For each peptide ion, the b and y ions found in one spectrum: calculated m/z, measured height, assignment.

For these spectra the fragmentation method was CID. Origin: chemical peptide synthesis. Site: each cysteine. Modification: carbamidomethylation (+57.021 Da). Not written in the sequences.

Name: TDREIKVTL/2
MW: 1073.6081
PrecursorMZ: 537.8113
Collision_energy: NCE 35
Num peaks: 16
233.1496 44 y2
332.2180 6 y3
372.2060 12 b6²⁺
373.1830 6 b3
421.7402 75 b7²⁺
429.7740 59 y7²⁺
460.3130 16 y4
472.2640 100 b8²⁺
487.2875 9 y8²⁺
502.2256 15 b4
573.3970 9 y5
615.3097 46 b5
702.4396 2 y6
743.4046 65 b6
842.4730 70 b7
943.5208 8 b8

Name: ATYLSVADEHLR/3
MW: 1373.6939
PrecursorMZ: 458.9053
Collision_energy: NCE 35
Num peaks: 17
173.0921 5 b2
277.6559 2 y4²⁺
335.1694 2 y5²⁺
336.1554 3 b3
370.6879 9 y6²⁺
420.2221 11 y7²⁺
425.2619 1 y3
449.2395 10 b4
463.7382 4 y8²⁺
520.2802 22 y9²⁺
536.2715 3 b5
554.3045 1 y4
600.7984 4 b11²⁺
601.8118 100 y10²⁺
652.3357 5 y11²⁺
669.3315 3 y5
740.3686 6 y6

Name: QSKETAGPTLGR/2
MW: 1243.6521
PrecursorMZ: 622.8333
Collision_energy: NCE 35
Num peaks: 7
515.2880 43 y10²⁺
543.3250 14 y5
558.8040 29 y11²⁺
600.3464 100 y6
671.3835 29 y7
772.4312 57 y8
901.4738 29 y9

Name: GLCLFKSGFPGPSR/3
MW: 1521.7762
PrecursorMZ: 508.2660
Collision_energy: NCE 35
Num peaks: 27
171.1128 2 b2
175.1190 2 y1
257.1426 100 y5²⁺
262.1510 1 y2
331.1435 17 b3
359.2037 13 y3
360.1991 3 b6²⁺
402.7036 2 y8²⁺
416.2252 20 y4
432.2258 2 b8²⁺
444.2275 8 b4
466.7511 6 y9²⁺
513.2780 45 y5
540.2853 28 y10²⁺
554.2864 3 b10²⁺
582.7972 5 b11²⁺
591.2960 6 b5
596.8273 26 y11²⁺
631.3235 5 b12²⁺
660.3464 2 y6
676.8427 50 y12²⁺
717.3679 1 y7
719.3909 2 b6
733.3846 2 y13²⁺
804.3999 2 y8
863.4444 4 b8
1010.5128 34 b9

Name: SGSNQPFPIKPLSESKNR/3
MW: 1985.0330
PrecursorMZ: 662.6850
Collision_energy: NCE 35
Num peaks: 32
346.1357 3 b4
360.6854 2 y6²⁺
417.2568 2 y3
465.7538 12 y8²⁺
474.1943 13 b5
504.2889 4 y4
528.7773 3 b10²⁺
529.8013 14 y9²⁺
577.3036 4 b11²⁺
586.3433 4 y10²⁺
633.3315 8 y5
633.8457 10 b12²⁺
634.8697 35 y11²⁺
677.3617 1 b13²⁺
708.4039 10 y12²⁺
718.3155 4 b7
720.3635 6 y6
741.8830 2 b14²⁺
756.9303 100 y13²⁺
815.3682 2 b8
820.9596 4 y14²⁺
833.4476 3 y7
849.4465 2 b16²⁺
877.9810 7 y15²⁺
906.4680 2 b17²⁺
921.4971 6 y16²⁺
928.4523 7 b9
930.5003 15 y8
950.0078 2 y17²⁺
1056.5472 2 b10
1058.5953 2 y9
1268.7321 1 y11

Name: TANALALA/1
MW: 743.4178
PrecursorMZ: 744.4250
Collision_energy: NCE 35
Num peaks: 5
358.1721 3 b4
471.2562 18 b5
542.2933 51 b6
572.3402 4 y6
655.3774 100 b7

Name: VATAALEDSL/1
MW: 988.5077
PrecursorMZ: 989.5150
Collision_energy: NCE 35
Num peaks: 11
343.1976 1 b4
414.2347 7 b5
527.3188 27 b6
576.2875 14 y5
647.3246 14 y6
656.3614 36 b7
718.3618 8 y7
771.3883 73 b8
819.4094 22 y8
858.4203 100 b9
890.4465 3 y9

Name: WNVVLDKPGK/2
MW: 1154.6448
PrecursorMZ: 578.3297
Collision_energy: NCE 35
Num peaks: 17
204.1343 2 y2
272.6581 1 y5²⁺
301.1870 76 y3
400.1979 46 b3
428.2398 3 b7²⁺
429.2820 35 y4
485.2900 9 y9²⁺
499.2664 15 b4
544.3090 26 y5
612.3504 8 b5
657.3930 62 y6
727.3774 20 b6
756.4614 100 y7
855.4723 58 b7
952.5251 2 b8
969.5728 6 y9
1009.5466 2 b9

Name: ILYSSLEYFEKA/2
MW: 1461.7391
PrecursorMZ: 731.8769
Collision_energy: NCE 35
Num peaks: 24
218.1499 8 y2
227.1754 15 b2
347.1925 8 y3
390.2387 27 b3
477.2708 8 b4
493.7451 5 y8²⁺
494.2609 30 y4
537.2611 8 y9²⁺
564.3028 15 b5
618.7928 55 y10²⁺
657.3243 70 y5
675.3348 27 y11²⁺
677.3868 22 b6
687.3530 67 b11²⁺
786.3668 40 y6
806.4294 25 b7
899.4509 30 y7
969.4928 27 b8
986.4829 32 y8
1073.5150 50 y9
1116.5612 20 b9
1236.5782 100 y10
1245.6038 55 b10
1349.6624 5 y11

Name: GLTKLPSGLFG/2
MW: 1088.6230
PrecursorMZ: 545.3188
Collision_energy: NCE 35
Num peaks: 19
171.1128 2 b2
223.1077 26 y2
272.1605 2 b3
393.2133 1 y4
400.2554 4 b4
434.2686 10 b9²⁺
460.2660 11 y9²⁺
480.2453 3 y5
507.8028 100 b10²⁺
513.3395 24 b5
516.8080 2 y10²⁺
577.2980 25 y6
610.3923 2 b6
690.3821 9 y7
697.4243 3 b7
754.4457 2 b8
818.4771 5 y8
867.5298 74 b9
919.5247 16 y9

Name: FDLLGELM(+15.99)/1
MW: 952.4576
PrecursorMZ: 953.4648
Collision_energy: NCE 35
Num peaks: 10
279.1373 8 y2
376.1867 9 b3
408.1799 2 y3
465.2014 18 y4
489.2708 6 b4
546.2922 2 b5
578.2854 19 y5
675.3348 72 b6
691.3695 21 y6
788.4189 100 b7